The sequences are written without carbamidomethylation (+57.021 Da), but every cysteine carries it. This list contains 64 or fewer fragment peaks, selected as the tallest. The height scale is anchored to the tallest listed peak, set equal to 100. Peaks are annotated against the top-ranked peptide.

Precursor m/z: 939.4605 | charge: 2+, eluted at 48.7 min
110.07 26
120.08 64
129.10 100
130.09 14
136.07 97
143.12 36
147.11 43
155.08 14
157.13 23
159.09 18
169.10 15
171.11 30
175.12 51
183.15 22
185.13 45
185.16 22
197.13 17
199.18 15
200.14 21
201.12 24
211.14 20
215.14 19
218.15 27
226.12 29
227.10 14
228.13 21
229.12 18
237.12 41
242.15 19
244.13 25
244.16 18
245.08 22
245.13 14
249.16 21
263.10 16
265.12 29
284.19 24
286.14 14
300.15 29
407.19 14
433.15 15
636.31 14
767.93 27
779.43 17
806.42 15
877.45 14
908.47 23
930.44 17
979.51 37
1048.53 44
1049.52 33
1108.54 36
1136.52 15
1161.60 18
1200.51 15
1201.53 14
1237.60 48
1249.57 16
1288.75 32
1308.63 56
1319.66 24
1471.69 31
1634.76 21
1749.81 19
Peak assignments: 175.12 -> y1, 779.43 -> y7, 908.47 -> y8, 979.51 -> y9, 1108.54 -> y10, 1237.60 -> y11, 1308.63 -> y12, 1471.69 -> y13, 1634.76 -> y14, 1749.81 -> y15, 244.13 -> b2, 407.19 -> b3, 226.12 -> b2-H2O, 227.10 -> b2-NH3, 930.44 -> p-H2O++, 120.08 -> Imm-F, 136.07 -> Imm-Y
First choice: KDYYAEEAESLFASVR (fairly confident)
Mods: none | Formula: C84H124N20O29 | Calculated mass: 1876.8843 Da | Explained intensity: 35% | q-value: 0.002 | Precursor neutral mass: 1876.906 Da | Residues the ladder does not order: S10-V15

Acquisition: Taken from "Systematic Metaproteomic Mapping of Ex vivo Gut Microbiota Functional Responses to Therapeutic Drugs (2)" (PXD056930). Recorded for this sample: organism: human gut metagenome; material: feces (ex vivo cultured gut microbiota). Proteins were cut into peptides with trypsin. The instrument in this experiment was Orbitrap Exploris 480; ions were fragmented by HCD.